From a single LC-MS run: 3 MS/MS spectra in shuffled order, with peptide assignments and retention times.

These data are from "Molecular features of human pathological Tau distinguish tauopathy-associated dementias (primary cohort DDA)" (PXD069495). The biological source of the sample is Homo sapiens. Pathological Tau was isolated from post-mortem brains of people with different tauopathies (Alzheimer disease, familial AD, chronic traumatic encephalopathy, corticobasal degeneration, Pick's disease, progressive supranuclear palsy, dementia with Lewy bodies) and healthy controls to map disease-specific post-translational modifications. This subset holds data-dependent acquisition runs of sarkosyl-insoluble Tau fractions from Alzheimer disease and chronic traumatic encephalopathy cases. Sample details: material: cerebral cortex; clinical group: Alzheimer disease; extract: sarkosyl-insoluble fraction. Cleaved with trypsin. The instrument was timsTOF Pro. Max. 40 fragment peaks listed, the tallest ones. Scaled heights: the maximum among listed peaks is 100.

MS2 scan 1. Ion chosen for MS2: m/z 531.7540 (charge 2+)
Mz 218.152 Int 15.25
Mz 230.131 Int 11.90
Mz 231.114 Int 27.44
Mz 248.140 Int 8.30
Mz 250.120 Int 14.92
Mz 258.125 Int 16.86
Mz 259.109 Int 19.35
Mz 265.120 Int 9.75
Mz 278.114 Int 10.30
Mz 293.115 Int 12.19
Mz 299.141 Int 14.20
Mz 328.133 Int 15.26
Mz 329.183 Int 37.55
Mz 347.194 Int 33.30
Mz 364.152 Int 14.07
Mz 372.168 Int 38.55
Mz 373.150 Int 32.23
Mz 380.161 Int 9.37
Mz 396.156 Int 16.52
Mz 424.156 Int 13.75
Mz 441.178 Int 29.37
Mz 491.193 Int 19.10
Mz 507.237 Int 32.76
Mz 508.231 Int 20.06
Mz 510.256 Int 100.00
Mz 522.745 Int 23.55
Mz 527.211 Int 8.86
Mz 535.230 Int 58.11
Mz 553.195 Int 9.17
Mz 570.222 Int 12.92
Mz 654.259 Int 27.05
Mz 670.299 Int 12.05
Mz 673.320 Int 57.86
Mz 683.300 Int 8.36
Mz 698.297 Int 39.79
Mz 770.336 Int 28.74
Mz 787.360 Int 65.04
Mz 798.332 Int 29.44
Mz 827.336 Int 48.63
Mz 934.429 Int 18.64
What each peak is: y2 +AK (218.152), y3 +E (347.194), y4 +Y (510.256), y5 +Y (673.320), y6 +N (787.360), y7 +F (934.429), y3-H2O (329.183), y6-NH3 (770.336), b2-H2O (258.125), b2-NH3 (259.109), b3-H2O (372.168), b3-NH3 (373.150), b4-H2O (535.230), b5-H2O (698.297), b6-H2O (827.336), a2 (248.140), precursor-H2O^2+ (522.745), internal NY-CO (250.120), internal YE-CO (265.120), internal NY (278.114), internal YE (293.115), internal YEA (364.152), internal NYY (441.178), internal YYEA (527.211), internal NYYE (570.222)
Top hit: QFNYYEAK - secure, 99%
tR = 27.8 min

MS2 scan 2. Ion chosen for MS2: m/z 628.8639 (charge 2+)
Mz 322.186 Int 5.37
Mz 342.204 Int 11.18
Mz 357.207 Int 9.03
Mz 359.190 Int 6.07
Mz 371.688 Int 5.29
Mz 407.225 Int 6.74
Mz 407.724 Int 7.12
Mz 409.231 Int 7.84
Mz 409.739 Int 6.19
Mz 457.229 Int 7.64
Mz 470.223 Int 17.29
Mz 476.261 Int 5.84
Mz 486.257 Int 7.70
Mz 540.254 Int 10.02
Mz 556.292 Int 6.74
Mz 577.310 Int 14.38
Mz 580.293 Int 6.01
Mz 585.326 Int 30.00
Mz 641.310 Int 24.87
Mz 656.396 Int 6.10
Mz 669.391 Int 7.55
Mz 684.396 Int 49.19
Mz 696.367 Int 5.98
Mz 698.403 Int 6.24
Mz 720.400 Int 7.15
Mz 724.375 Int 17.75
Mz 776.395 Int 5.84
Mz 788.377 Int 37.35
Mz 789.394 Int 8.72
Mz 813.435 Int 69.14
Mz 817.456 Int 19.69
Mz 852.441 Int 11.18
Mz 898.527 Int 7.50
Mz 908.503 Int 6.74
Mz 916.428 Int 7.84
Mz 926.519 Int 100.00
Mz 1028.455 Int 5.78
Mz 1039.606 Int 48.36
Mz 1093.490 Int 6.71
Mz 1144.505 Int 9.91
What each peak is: b4 (486.257), b5 +V (585.326), b6 +V (684.396), b7 +E (813.435), b7^2+ (407.225), b8 +I (926.519), b9 +I (1039.606), y5-NH3 (556.292), b8-H2O (908.503), a6 (656.396), a8 (898.527), internal VEI (342.204), internal EVEV (457.229)
Top hit: KEVEVVEIIQA - secure, 99%
tR = 61.2 min

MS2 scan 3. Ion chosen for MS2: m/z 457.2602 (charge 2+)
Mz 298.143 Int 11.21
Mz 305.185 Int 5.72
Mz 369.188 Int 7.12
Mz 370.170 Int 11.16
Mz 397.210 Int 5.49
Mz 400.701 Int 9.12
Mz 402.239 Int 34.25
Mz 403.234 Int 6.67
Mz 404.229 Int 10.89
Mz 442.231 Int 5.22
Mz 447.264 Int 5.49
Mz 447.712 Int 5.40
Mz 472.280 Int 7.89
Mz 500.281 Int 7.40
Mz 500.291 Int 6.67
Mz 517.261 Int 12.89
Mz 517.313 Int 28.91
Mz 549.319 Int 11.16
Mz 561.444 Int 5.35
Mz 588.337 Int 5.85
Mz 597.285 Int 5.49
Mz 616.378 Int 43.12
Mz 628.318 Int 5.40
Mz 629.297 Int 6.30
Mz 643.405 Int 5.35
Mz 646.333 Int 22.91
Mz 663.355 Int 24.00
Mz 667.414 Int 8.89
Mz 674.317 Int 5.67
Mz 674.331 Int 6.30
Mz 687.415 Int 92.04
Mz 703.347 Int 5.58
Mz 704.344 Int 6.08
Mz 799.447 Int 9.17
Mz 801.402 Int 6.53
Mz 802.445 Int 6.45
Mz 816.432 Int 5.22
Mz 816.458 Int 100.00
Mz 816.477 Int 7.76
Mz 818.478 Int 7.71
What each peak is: y3 +QTR (404.229), y4 +L (517.313), y5 +V (616.378), y6 +A (687.415), y7 +E (816.458), b3 +PEA (298.143), b4 +V (397.210), y4-NH3 (500.281)
Top hit: PEAVLQTR - secure, 99%
tR = 44.2 min